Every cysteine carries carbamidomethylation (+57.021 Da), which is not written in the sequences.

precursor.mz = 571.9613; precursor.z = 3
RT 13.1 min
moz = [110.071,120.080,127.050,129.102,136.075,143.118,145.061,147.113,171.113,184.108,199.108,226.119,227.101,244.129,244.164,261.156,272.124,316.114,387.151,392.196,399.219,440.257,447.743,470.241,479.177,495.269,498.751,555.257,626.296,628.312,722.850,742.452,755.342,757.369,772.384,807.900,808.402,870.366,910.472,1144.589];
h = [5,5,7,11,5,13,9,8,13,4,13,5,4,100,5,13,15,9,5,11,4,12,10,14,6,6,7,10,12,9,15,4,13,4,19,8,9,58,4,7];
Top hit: VAVGDQPHDIEHQIR [0.90]
Mods: none; Chemical formula: C73H116N24O24; Precursor error: +1.5 ppm; Explained intensity: 21%; Cleavages seen: 5 of 14; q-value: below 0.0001; Measured neutral mass: 1712.862 Da; Residues the ladder does not order: G4-Q6, P7-H8, D9-R15
Annotated peaks: 910.47 -> y7 | 1144.59 -> y9 +PH | 722.85 -> y12^2+ +GDQ | 772.38 -> y13^2+ +V | 807.90 -> y14^2+ +A | 171.11 -> b2 +VA | 628.31 -> y10-NH3^2+ | 143.12 -> a2 | 110.07 -> immonium H | 808.40 -> y14^2+ isotope

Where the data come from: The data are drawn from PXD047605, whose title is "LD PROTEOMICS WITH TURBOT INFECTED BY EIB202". Organism of origin: Scophthalmus maximus. Conditions of this sample: material: liver lipid droplets; time: 48 hours post-injection; treatment: PBS injection (control). The sample was digested using trypsin. The mass spectrometer used was Q Exactive HF, with HCD as the fragmentation method.